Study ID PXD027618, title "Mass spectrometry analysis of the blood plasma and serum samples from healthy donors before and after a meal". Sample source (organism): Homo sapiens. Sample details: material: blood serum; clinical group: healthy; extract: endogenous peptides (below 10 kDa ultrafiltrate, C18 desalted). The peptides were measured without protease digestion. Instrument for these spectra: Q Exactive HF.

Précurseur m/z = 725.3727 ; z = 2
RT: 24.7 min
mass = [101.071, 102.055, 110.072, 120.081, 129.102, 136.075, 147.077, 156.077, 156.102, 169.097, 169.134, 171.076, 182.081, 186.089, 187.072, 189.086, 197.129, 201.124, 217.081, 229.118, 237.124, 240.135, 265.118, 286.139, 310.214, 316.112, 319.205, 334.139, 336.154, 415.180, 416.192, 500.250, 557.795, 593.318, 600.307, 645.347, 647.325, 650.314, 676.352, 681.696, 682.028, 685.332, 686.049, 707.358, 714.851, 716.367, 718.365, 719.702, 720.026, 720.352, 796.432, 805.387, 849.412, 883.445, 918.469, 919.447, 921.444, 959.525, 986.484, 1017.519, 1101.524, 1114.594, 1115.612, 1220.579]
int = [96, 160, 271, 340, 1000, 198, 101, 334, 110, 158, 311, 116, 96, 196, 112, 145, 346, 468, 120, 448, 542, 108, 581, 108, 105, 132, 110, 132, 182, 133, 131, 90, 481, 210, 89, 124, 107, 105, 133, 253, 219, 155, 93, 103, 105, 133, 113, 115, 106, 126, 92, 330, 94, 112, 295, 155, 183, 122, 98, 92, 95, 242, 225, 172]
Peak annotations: 156.077 (y1) | 647.325 (y5) | 718.365 (y6) | 805.387 (y7) | 918.469 (y8) | 1017.519 (y9) | 1114.594 (y10) | 557.795 (y10²⁺) | 593.318 (y11²⁺) | 265.118 (b2) | 336.154 (b3) | 237.124 (a2) | 716.367 (prec-H2O²⁺) | 310.214 (PVI internal) | 102.055 (imm E) | 110.072 (imm H) | 136.075 (imm Y)
Plausible peptides:
* TYAPVISAEKAYH (confidence 0.99)
Mods: none
Chemical formula: C67H100N16O20
Precursor error: +0.6 ppm
Backbone bonds with an ion: 8 of 12
Observed mass: 1448.731 Da
Residues the ladder does not order: T1-Y2, E9-Y12